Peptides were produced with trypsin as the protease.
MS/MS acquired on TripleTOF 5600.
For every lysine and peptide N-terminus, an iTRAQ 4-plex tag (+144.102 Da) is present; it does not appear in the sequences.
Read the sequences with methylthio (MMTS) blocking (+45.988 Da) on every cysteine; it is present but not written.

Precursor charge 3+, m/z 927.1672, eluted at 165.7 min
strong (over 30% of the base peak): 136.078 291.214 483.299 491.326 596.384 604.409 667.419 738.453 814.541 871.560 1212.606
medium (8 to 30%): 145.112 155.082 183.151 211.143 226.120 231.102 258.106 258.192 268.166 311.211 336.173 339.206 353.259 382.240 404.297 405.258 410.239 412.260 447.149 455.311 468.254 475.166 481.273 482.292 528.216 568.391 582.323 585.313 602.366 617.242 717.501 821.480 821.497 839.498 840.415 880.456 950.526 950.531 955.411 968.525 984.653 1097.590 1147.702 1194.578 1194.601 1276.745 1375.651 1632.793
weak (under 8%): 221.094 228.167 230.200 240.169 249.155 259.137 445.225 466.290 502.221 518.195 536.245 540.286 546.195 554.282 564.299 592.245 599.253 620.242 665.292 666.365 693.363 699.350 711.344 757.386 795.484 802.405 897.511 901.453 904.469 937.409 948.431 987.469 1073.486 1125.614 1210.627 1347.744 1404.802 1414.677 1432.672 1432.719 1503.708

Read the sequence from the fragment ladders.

Precursor m/z = 927.1672, charge = 3+, neutral mass = 2778.480 Da.

The y-ion series, read from the C-terminus, with a start of 19.018 (water plus a proton):
y1 291.214: +272.196 = K(+144.10)
y2 404.297: +113.083 = L/I
y3 491.326: +87.029 = S
y4 604.409: +113.083 = L/I
y5 717.501: +113.092 = L/I
y6 814.541: +97.040 = P
y7 871.560: +57.019 = G
y8 984.653: +113.093 = L/I
y9 1147.702: +163.049 = Y
y10 1276.745: +129.043 = E
y? 1404.802: +128.057 = a gap, perhaps Q, or A + G
Spacing between the final y ion and MH+: 1374.69 = a stretch of undetermined residues

With a proton (1.007) as the starting point, the b ladder from the N-terminus reads:
b1 258.192: +257.185 = L/I with the terminal +144.10
b3 412.260: +154.068 = a gap, perhaps G + P
b4 483.299: +71.039 = A
b5 596.384: +113.085 = L/I
b6 667.419: +71.035 = A
b7 738.453: +71.034 = A
b8 839.498: +101.045 = T
b9 968.525: +129.027 = E
b11 1212.606: +244.081 = a gap, perhaps D + E, or M(+15.99) + P
b12 1375.651: +163.045 = Y
b? 1503.708: +128.057 = a gap, perhaps Q, or A + G

Reading, N- to C-terminus: L[gap 154.068]ALAATE[gap 244.081]Y[gap 128.057]EYLGPLLSLK (unresolved stretches are given as masses). L stands for leucine or isoleucine, which have the same mass.

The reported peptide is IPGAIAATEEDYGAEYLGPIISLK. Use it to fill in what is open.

154.068 Da is PG, whose residues add up to 154.074.
244.081 Da is ED, whose residues add up to 244.070.
128.057 Da is GA, whose residues add up to 128.059.
Whole peptide: calculated 2778.493 Da, measured 2778.480.

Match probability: 99%
Interpreted peaks:
291.214 → y1
404.297 → y2
491.326 → y3
604.409 → y4
717.501 → y5
814.541 → y6
871.560 → y7
984.653 → y8
1147.702 → y9
1276.745 → y10
1404.802 → y12
258.192 → b1
412.260 → b3
483.299 → b4
596.384 → b5
667.419 → b6
738.453 → b7
839.498 → b8
968.525 → b9
1097.590 → b10
1212.606 → b11
1375.651 → b12
1432.719 → b13
1503.708 → b14
1632.793 → b15
821.497 → b8-H2O
950.531 → b9-H2O
1194.601 → b11-H2O
1414.677 → b13-H2O
230.200 → a1
568.391 → a5
211.143 → internal PI
258.106 → internal GAE
481.273 → internal PGAIAA
136.078 → Y immonium